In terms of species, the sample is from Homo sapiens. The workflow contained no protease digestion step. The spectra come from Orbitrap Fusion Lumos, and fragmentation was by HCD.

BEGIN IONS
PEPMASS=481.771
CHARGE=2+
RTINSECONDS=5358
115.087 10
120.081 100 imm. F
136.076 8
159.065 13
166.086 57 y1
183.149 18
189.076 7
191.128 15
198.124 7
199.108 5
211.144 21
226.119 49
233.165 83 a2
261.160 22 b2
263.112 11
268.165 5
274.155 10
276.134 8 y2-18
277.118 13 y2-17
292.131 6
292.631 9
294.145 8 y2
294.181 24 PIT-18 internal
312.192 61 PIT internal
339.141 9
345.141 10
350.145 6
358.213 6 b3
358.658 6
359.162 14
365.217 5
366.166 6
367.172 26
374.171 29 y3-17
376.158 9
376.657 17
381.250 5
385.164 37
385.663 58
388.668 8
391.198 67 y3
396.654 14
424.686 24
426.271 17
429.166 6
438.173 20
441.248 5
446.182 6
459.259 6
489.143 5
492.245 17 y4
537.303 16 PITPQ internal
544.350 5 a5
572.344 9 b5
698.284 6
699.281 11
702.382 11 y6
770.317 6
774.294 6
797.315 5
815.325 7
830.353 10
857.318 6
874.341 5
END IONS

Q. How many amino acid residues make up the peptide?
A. 8 residues in total.

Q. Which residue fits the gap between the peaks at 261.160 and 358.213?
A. The interval measures 97.053 and matches proline (P), residue mass 97.053.

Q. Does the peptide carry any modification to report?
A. No modification to report.

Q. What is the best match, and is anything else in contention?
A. FLPITPQF
Certainty: 99%

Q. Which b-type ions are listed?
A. b2, b3 and b5.

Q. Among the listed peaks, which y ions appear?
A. y1, y2, y3, y4 and y6.